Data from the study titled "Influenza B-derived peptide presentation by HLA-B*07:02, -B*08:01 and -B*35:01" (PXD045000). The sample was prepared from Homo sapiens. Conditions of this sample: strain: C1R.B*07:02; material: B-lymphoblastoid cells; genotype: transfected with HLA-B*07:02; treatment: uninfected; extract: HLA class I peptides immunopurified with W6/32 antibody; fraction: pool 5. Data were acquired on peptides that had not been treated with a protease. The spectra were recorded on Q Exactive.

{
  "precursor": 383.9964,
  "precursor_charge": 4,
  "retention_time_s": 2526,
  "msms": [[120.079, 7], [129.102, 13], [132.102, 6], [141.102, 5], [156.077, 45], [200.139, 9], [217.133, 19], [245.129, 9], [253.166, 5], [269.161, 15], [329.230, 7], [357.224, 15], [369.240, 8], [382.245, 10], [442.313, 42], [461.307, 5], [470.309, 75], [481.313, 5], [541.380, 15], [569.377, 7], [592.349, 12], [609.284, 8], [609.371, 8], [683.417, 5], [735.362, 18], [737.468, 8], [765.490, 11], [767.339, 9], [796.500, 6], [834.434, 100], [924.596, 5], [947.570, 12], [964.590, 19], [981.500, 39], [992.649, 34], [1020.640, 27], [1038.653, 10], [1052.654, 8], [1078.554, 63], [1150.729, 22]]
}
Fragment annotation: y1 +H (156.077); y2 +I (269.161); y3 +I (382.245); y4 +V (481.313); y5 +Q (609.371); y6 +K (737.468); y6++ (369.240); y8 +NL (964.590); b3 +LRS (357.224); b4 +L (470.309); b5 +V (569.377); b6 +N (683.417); b7 +L (796.500); b8 +K (924.596); b9 +Q (1052.654); y5-NH3 (592.349); y8-NH3 (947.570); b2-NH3 (253.166); a3 (329.230); a4 (442.313); a5 (541.380)
Possible peptides:
1. LRSLVNLKQVIIH (99%)
Formula: C70H125N21O17
Share of listed intensity explained: 44%
Cleavages seen: 10 of 12
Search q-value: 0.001
Protein match: Alpha-mannosidase 2x (MAN2A2, P49641)
Protein positions: 589-601
Organism: Homo sapiens